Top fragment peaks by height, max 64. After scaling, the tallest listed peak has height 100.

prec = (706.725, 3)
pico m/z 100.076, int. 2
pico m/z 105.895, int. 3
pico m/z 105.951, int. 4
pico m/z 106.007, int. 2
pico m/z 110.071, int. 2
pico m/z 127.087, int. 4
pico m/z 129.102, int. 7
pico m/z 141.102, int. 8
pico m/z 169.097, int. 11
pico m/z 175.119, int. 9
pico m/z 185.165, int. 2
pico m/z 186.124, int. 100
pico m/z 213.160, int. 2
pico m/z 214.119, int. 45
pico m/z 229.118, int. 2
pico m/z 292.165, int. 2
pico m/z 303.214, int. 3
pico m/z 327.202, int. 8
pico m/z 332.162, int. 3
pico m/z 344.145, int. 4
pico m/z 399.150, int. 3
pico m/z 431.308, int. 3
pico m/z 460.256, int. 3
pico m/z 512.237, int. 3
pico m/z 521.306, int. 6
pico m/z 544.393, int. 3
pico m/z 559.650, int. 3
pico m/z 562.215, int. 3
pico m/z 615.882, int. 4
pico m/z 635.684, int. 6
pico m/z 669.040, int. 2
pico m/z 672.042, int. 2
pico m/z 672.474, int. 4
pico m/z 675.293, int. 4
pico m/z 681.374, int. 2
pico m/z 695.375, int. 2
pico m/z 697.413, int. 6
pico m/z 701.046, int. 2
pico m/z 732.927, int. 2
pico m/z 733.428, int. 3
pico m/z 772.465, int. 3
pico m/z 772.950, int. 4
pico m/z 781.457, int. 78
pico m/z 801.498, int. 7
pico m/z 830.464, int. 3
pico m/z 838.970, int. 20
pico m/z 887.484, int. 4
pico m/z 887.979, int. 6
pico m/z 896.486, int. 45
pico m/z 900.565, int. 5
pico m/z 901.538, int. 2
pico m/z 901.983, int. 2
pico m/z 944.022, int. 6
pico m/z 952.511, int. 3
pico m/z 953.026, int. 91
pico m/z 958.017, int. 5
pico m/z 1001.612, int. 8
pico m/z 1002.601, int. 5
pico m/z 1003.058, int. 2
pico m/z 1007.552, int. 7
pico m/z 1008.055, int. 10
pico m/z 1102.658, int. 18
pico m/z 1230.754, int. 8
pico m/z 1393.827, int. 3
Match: NVIDDPAYKTTVEQLKKR
Reliability: confident
Modifications: none; Calculated mass: 2117.1481 Da; Explained intensity: 86%; Measured neutral mass: 2117.153 Da; Residues whose order the peaks leave open: N1-V2, E13-Q14
Matched peaks: 175.119 y_1, 303.214 y_2, 431.308 y_3, 544.393 y_4, 801.498 y_6, 900.565 y_7, 1001.612 y_8, 1102.658 y_9, 1230.754 y_10, 615.882 y_10^2, 1393.827 y_11, 697.413 y_11^2, 732.927 y_12^2, 781.457 y_13^2, 838.970 y_14^2, 896.486 y_15^2, 953.026 y_16^2, 635.684 y_16^3, 214.119 b_2, 327.202 b_3, 772.950 y_13-17^2, 830.464 y_14-17^2, 887.484 y_15-18^2, 887.979 y_15-17^2, 944.022 y_16-18^2, 186.124 a_2, 701.046 precursor-17^3, 141.102 int(PA-28), 169.097 int(PA), 185.165 int(VI-28), 213.160 int(VI), 229.118 int(ID), 292.165 int(YK), 332.162 int(PAY), 344.145 int(IDD), 399.150 int(DDPA), 460.256 int(PAYK), 733.428 y_12^2 M+1

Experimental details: Sample source (organism): Akkermansia muciniphila ATCC BAA-835. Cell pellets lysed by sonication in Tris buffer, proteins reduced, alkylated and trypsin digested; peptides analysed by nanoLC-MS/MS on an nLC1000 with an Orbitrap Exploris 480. Conditions of this sample: strain: MucT (ATCC BAA-835); material: cells; medium: basal medium; treatment: vehicle control; time: 12 h. The digestion used trypsin. Peptides were fragmented with HCD and the spectra were recorded on Orbitrap Exploris 480.